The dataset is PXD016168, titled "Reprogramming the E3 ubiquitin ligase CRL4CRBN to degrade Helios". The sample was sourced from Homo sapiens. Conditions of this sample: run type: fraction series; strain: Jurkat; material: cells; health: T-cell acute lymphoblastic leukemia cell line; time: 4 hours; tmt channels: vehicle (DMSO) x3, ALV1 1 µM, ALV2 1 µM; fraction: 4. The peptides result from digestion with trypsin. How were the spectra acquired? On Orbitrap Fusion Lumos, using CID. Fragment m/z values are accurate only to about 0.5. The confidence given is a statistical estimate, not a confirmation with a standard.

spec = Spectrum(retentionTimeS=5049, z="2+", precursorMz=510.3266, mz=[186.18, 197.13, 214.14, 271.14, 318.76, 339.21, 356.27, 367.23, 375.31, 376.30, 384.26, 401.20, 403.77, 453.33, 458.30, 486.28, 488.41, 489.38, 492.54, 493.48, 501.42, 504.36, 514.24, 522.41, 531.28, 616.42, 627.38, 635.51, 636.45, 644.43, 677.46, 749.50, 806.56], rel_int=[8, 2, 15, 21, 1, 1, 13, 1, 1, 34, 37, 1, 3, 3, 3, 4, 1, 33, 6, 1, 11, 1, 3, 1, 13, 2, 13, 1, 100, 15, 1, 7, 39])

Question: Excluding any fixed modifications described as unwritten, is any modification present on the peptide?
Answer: Yep: a TMT 6/10/11-plex tag on K7.

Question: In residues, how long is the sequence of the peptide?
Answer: Length: 7 residues.

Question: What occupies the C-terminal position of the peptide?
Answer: K, that is, lysine.

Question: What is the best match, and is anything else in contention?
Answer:
1. NVGIFLK(tmt) (confident)

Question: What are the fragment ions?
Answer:
ion	m/z
a2	186.18
b2-17	197.13
b2	214.14
b3	271.14
a4	356.27
y1	376.30
b4	384.26
y5^2	403.77
y6^2	453.33
y2	489.38
precursor-18^2	501.42
b5-17	514.24
b5	531.28
b6-17	627.38
y3	636.45
b6	644.43
y4	749.50
y5	806.56